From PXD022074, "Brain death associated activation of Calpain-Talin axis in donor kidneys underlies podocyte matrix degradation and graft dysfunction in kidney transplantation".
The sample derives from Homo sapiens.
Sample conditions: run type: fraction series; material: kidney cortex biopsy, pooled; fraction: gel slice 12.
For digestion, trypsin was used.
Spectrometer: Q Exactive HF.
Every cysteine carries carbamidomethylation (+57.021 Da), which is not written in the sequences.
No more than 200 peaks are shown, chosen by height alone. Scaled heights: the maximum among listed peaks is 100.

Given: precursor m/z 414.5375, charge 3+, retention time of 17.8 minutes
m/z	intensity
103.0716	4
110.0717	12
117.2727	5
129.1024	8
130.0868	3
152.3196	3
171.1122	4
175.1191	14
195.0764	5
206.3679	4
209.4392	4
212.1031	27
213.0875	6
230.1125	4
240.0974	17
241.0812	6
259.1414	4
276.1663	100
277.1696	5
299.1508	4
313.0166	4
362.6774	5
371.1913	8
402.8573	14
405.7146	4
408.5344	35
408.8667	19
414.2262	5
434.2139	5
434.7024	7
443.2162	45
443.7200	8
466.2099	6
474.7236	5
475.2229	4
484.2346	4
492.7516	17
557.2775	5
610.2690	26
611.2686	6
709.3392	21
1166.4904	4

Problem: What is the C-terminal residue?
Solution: Arginine [R].

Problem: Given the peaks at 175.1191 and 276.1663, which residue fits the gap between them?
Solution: A residue mass of 101.0477, that of threonine (T), matches the observed gap of 101.0472.

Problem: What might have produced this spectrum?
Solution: QEVGSHGRDTR
Confidence: firm

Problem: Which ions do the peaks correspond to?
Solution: 276.17 -> y2; 443.22 -> y8++; 408.53 -> precursor-H2O+++; 408.87 -> precursor-H2O+++ isotope; 240.10 -> b2-H2O; 492.75 -> y9++; 175.12 -> y1; 110.07 -> imm. H; 443.72 -> y8++ isotope; 371.19 -> y6++; 434.70 -> y8-NH3++; 241.08 -> b2-NH3; 362.68 -> y6-NH3++; 277.17 -> y2 isotope; 434.21 -> y8-H2O++; 557.28 -> y10++; 230.11 -> a2; 484.23 -> y9-NH3++; 259.14 -> y2-NH3